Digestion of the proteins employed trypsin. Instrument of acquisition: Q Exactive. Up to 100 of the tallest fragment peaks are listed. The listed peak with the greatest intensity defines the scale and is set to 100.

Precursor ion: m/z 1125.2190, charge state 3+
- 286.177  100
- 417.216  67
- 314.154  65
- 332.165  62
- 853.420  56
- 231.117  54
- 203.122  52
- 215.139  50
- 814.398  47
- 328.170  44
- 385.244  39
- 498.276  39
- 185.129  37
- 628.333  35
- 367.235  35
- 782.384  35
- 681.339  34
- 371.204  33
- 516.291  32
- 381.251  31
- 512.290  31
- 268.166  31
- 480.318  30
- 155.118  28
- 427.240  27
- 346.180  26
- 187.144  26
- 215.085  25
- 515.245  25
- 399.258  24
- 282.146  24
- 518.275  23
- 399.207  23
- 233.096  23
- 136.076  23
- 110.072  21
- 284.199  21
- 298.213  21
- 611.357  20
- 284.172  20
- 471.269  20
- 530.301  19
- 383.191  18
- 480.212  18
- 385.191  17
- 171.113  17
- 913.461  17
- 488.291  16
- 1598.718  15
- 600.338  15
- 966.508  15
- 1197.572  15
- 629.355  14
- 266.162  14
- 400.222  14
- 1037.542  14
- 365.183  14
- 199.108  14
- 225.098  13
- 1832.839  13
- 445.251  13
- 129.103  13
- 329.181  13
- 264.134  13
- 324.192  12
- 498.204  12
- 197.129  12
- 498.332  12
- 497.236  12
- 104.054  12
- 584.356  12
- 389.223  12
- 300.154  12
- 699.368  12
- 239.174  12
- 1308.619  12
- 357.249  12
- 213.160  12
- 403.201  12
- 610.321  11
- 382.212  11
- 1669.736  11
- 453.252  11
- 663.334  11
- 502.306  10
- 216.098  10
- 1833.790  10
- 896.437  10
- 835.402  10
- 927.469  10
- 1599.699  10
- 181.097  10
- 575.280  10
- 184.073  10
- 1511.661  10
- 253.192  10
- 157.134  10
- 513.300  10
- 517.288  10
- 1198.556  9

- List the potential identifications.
  VMTLALPTTTNLADVYASADQC[Carbamidomethyl]AIATYFSHK [high, 99%]

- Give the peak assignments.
  284.17 (y2), 371.20 (y3), 518.28 (y4), 681.34 (y5), 782.38 (y6), 853.42 (y7), 966.51 (y8), 1037.54 (y9), 1197.57 (y10), 1598.72 (y14), 835.40 (y15(2+)), 1832.84 (y16), 231.12 (b2), 332.17 (b3), 445.25 (b4), 516.29 (b5), 129.10 (y1-18), 266.16 (y2-18), 663.33 (y5-18), 1308.62 (y11-17), 314.15 (b3-18), 427.24 (b4-18), 498.28 (b5-18), 611.36 (b6-18), 203.12 (a2), 488.29 (a5), 268.17 (TLA-18 internal), 282.15 (PTT-18 internal), 286.18 (TLA internal), 298.21 (LAL internal), 300.15 (PTT internal), 328.17 (MTL-18 internal), 329.18 (TNL internal), 346.18 (MTL internal), 400.22 (TNLA internal), 417.22 (MTLA internal), 515.25 (PTTTN internal), 628.33 (PTTTNL internal), 104.05 (imm(M)), 110.07 (imm(H)), 136.08 (imm(Y))

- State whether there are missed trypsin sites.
  The peptide contains none.

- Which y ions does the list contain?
  y2, y3, y4, y5, y6, y7, y8, y9, y10, y14, y15 and y16.

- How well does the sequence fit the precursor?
  The m/z should be 1125.2196 in theory, so the error is -0.5 ppm.